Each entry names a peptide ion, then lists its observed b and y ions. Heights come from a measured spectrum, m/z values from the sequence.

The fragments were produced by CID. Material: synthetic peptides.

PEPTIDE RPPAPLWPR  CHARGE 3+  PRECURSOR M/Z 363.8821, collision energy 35
136.589=1% = y_2^2+;
175.119=4% = y_1;
176.111=5% = b_3^2+;
211.629=5% = b_4^2+;
229.629=8% = y_3^2+;
254.161=7% = b_2;
260.156=40% = b_5^2+;
272.172=21% = y_2;
286.171=3% = y_4^2+;
316.698=61% = b_6^2+;
334.698=100% = y_5^2+;
370.216=1% = y_6^2+;
409.737=23% = b_7^2+;
418.742=10% = y_7^2+;
422.251=57% = b_4;
458.251=67% = y_3;
458.264=67% = b_8^2+;
467.269=2% = y_8^2+;
519.304=2% = b_5;
571.335=10% = y_4;
632.388=6% = b_6;
668.388=6% = y_5;
739.425=1% = y_6;
818.467=1% = b_7;
836.478=1% = y_7

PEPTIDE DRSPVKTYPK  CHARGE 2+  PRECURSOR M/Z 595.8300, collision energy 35
244.166=20% = y_2;
272.135=3% = b_2;
278.148=1% = b_5^2+;
342.195=1% = b_6^2+;
359.167=3% = b_3;
368.224=1% = y_6^2+;
407.229=6% = y_3;
456.220=4% = b_4;
460.266=6% = y_8^2+;
474.251=12% = b_8^2+;
508.277=12% = y_4;
522.777=9% = b_9^2+;
538.317=100% = y_9^2+;
555.289=17% = b_5;
636.372=5% = y_5;
683.383=14% = b_6;
735.440=4% = y_6;
784.431=7% = b_7;
832.493=7% = y_7;
919.525=11% = y_8;
947.495=48% = b_8;
1044.547=1% = b_9;
1075.626=1% = y_9

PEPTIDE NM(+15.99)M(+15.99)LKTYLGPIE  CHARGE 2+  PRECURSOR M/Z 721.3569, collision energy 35
261.145=3% = y_2;
262.086=6% = b_2;
358.197=23% = y_3;
376.177=1% = b_6^2+;
409.121=8% = b_3;
415.219=52% = y_4;
514.251=1% = b_8^2+;
517.300=1% = y_9^2+;
522.205=21% = b_4;
528.303=23% = y_5;
542.762=4% = b_9^2+;
590.818=3% = y_10^2+;
591.288=32% = b_10^2+;
647.830=45% = b_11^2+;
650.300=8% = b_5;
664.335=8% = y_11^2+;
691.366=9% = y_6;
751.348=6% = b_6;
792.414=12% = y_7;
914.411=29% = b_7;
920.509=24% = y_8;
1027.495=100% = b_8;
1033.593=12% = y_9;
1084.517=49% = b_9;
1180.628=17% = y_10;
1181.569=11% = b_10;
1294.653=1% = b_11;
1327.664=1% = y_11

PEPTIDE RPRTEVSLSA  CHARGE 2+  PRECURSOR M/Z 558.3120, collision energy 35
177.087=11% = y_2;
254.161=29% = b_2;
290.171=2% = y_3;
320.680=46% = b_5^2+;
370.214=13% = b_6^2+;
377.203=1% = y_4;
410.262=9% = b_3;
413.730=41% = b_7^2+;
431.735=4% = y_8^2+;
470.272=42% = b_8^2+;
476.271=6% = y_5;
480.261=5% = y_9^2+;
511.310=2% = b_4;
513.788=100% = b_9^2+;
605.314=2% = y_6;
640.353=4% = b_5;
706.362=2% = y_7;
739.421=2% = b_6;
862.463=32% = y_8;
939.537=5% = b_8;
959.516=31% = y_9;
1026.569=1% = b_9

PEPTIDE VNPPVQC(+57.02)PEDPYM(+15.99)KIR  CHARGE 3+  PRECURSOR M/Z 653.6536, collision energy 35
214.119=2% = b_2;
282.170=1% = y_4^2+;
288.203=1% = y_2;
311.171=1% = b_3;
363.702=1% = y_5^2+;
408.224=1% = b_4;
412.228=2% = y_6^2+;
416.298=1% = y_3;
469.742=1% = y_7^2+;
507.293=1% = b_5;
534.263=1% = y_8^2+;
563.333=1% = y_4;
582.790=100% = y_9^2+;
635.351=2% = b_6;
662.805=1% = y_10^2+;
726.834=1% = y_11^2+;
776.368=1% = y_12^2+;
795.382=1% = b_7;
823.449=1% = y_6;
824.895=5% = y_13^2+;
836.379=1% = b_14^2+;
873.421=43% = y_14^2+;
892.435=1% = b_8;
930.443=1% = y_15^2+;
938.476=1% = y_7;
1021.477=1% = b_9;
1067.519=1% = y_8;
1136.504=1% = b_10

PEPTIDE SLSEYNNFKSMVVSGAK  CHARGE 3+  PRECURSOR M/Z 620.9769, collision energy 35
181.605=1% = y_4^2+;
201.123=5% = b_2;
218.150=1% = y_2;
231.140=1% = y_5^2+;
275.171=1% = y_3;
280.674=1% = y_6^2+;
288.155=1% = b_3;
346.194=1% = y_7^2+;
362.203=1% = y_4;
417.198=1% = b_4;
453.758=1% = y_9^2+;
461.272=1% = y_5;
527.292=1% = y_10^2+;
542.259=2% = b_9^2+;
560.340=2% = y_6;
580.261=1% = b_5;
584.313=1% = y_11^2+;
585.775=1% = b_10^2+;
641.335=2% = y_12^2+;
651.295=1% = b_11^2+;
691.381=1% = y_7;
694.304=1% = b_6;
700.829=1% = b_12^2+;
722.866=11% = y_13^2+;
750.364=1% = b_13^2+;
778.413=2% = y_8;
787.388=7% = y_14^2+;
793.880=1% = b_14^2+;
808.347=5% = b_7;
822.390=4% = b_15^2+;
830.904=100% = y_15^2+;
857.909=1% = b_16^2+;
887.446=1% = y_16^2+;
906.508=1% = y_9;
955.416=1% = b_8;
1053.576=1% = y_10;
1083.510=1% = b_9;
1281.662=1% = y_12

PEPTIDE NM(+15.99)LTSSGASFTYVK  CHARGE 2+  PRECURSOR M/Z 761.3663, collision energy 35
246.181=5% = y_2;
262.086=36% = b_2;
375.170=31% = b_3;
408.219=1% = y_7^2+;
409.245=14% = y_3;
476.217=36% = b_4;
480.245=1% = y_9^2+;
510.292=24% = y_4;
563.249=4% = b_5;
574.285=1% = y_11^2+;
630.827=2% = y_12^2+;
650.281=7% = b_6;
657.361=16% = y_5;
704.345=6% = y_13^2+;
707.303=6% = b_7;
744.393=56% = y_6;
778.340=6% = b_8;
815.430=20% = y_7;
865.372=5% = b_9;
872.451=66% = y_8;
959.483=52% = y_9;
1012.440=6% = b_10;
1046.515=100% = y_10;
1113.488=6% = b_11;
1147.563=94% = y_11;
1260.647=65% = y_12;
1276.551=7% = b_12;
1375.620=12% = b_13

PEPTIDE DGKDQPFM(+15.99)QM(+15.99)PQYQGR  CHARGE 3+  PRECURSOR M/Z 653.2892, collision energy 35
232.140=2% = y_2;
262.135=1% = y_4^2+;
301.151=1% = b_3;
321.148=1% = b_6^2+;
326.164=1% = y_5^2+;
360.199=4% = y_3;
374.690=16% = y_6^2+;
394.682=1% = b_7^2+;
416.178=4% = b_4;
448.208=4% = y_7^2+;
468.200=2% = b_8^2+;
512.237=7% = y_8^2+;
523.262=14% = y_4;
532.229=5% = b_9^2+;
544.236=32% = b_5;
585.755=11% = y_9^2+;
605.747=48% = b_10^2+;
659.289=1% = y_10^2+;
707.816=100% = y_11^2+;
718.303=5% = b_12^2+;
748.374=72% = y_6;
771.845=4% = y_12^2+;
788.357=6% = b_7;
799.834=7% = b_13^2+;
829.359=4% = y_13^2+;
863.864=7% = b_14^2+;
892.374=2% = b_15^2+;
893.406=1% = y_14^2+;
895.409=6% = y_7;
921.917=1% = y_15^2+;
935.393=6% = b_8;
1023.468=4% = y_8;
1063.451=3% = b_9;
1170.503=1% = y_9;
1210.487=6% = b_10;
1307.539=1% = b_11;
1317.571=1% = y_10;
1414.624=1% = y_11;
1435.598=1% = b_12;
1657.710=1% = y_13

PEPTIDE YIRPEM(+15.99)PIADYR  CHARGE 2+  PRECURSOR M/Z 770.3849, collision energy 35
277.155=1% = b_2;
338.182=100% = y_2;
433.256=7% = b_3;
453.209=1% = y_3;
524.246=1% = y_4;
530.309=1% = b_4;
544.284=1% = b_9^2+;
554.261=1% = y_9^2+;
601.797=1% = b_10^2+;
632.311=1% = y_10^2+;
637.330=1% = y_5;
659.351=10% = b_5;
683.329=1% = b_11^2+;
688.853=1% = y_11^2+;
734.383=2% = y_6;
806.387=2% = b_6;
881.419=6% = y_7;
903.439=1% = b_7;
1010.461=1% = y_8;
1016.523=1% = b_8;
1087.560=1% = b_9;
1107.514=8% = y_9;
1202.587=100% = b_10;
1263.615=1% = y_10;
1365.651=1% = b_11